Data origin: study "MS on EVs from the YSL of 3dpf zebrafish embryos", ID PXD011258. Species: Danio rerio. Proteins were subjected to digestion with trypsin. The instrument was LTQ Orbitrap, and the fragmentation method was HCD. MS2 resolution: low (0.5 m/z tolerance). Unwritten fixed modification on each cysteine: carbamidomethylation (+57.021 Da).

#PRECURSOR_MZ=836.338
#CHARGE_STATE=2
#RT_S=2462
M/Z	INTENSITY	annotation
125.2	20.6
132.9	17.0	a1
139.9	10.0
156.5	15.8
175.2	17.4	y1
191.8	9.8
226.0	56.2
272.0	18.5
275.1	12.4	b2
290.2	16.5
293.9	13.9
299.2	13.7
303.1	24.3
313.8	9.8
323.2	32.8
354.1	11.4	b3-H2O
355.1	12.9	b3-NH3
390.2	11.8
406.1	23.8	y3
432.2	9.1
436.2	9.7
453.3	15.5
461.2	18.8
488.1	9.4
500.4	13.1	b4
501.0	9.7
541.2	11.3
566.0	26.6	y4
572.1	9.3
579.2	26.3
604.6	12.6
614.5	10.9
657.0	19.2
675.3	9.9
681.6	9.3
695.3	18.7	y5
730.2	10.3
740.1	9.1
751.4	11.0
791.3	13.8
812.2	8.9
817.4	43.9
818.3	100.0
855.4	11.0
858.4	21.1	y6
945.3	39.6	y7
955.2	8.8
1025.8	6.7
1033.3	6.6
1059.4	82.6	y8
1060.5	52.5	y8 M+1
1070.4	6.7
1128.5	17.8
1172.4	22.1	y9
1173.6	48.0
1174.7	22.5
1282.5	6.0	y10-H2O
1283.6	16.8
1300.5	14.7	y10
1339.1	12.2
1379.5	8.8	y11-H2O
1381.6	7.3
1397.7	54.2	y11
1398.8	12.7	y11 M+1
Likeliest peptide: CNPQLNSYECACR
Confidence: 0.99
Mods: only the fixed ones
Molecular formula: C65H102N22O24S3
Calculated monoisotopic mass: 1670.6599 Da
Intensity explained: 37%
Bonds covered: 10 of 12
From protein: Agrin (agrn, A0A8M9PKT2)
Species: Danio rerio
Measured neutral mass: 1670.661 Da
Residues the ladder does not order: C1-N2, A11-C12